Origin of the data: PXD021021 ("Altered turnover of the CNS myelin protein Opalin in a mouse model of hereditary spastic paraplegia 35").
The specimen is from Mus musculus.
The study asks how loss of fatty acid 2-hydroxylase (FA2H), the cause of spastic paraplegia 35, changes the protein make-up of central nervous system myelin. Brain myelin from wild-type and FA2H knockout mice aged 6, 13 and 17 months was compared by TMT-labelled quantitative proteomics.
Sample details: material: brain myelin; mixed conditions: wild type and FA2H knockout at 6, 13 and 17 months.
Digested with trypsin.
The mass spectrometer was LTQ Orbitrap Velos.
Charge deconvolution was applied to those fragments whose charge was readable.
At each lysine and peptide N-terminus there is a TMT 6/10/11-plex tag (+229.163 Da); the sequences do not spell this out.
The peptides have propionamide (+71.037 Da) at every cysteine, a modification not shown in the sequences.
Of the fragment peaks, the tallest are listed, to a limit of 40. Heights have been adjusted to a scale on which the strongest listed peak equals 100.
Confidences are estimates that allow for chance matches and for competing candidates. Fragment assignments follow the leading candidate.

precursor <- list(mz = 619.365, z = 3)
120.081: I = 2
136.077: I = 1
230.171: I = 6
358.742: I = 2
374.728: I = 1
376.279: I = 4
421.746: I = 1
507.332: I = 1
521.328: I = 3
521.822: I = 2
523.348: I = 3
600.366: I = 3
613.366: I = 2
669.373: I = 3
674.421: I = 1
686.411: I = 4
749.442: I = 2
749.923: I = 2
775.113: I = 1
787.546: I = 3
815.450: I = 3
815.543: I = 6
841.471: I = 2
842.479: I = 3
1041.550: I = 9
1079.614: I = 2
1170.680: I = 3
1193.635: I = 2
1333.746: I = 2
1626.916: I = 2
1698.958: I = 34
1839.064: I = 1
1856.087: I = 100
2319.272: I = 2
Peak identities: 120.081: imm(F), 136.077: imm(Y), 230.171: whole tag, 358.742: b2++, 376.279: y1, 521.328: b5++, 523.348: y2, 613.366: prec-H2O+++, 686.411: y3, 749.442: y8++, 787.546: a3, 815.450: y4, 815.543: b3, 1041.550: y6, 1170.680: b6, 1333.746: b7, 1856.087: prec
Call: EKVPEEYFK
Confidence: 99%
Explained intensity: 71% | Bond coverage: 7 of 8 | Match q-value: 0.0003 | Source protein: Cyclin-Y-like protein 1 (Ccnyl1, D3YUJ3) | Protein's organism: Mus musculus | Neutral mass: 1855.073 Da